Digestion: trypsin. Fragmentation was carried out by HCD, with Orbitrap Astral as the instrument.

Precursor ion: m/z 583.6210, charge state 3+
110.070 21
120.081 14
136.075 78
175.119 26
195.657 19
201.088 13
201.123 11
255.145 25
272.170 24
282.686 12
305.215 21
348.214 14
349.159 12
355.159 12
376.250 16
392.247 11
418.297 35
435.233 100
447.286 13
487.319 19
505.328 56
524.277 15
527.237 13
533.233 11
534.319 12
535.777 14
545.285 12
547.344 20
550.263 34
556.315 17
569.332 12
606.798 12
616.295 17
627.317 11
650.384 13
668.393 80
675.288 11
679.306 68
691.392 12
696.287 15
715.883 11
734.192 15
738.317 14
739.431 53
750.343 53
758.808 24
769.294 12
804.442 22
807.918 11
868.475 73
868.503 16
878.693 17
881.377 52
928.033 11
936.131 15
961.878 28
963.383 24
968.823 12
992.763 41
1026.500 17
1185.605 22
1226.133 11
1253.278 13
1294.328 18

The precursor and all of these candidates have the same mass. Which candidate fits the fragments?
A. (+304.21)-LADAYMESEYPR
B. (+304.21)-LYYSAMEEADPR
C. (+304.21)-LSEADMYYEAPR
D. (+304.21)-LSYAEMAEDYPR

Candidate D.

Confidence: 0.99
Fragment matches:
175.119,y1
272.170,y2
435.233,y3
550.263,y4
679.306,y5
750.343,y6
881.377,y7
418.297,b1
505.328,b2
668.393,b3
739.431,b4
868.475,b5
255.145,y2-NH3
533.233,y4-NH3
487.319,b2-H2O
650.384,b3-H2O
201.088,int AE
136.075,imm(Y)
305.215,tag ion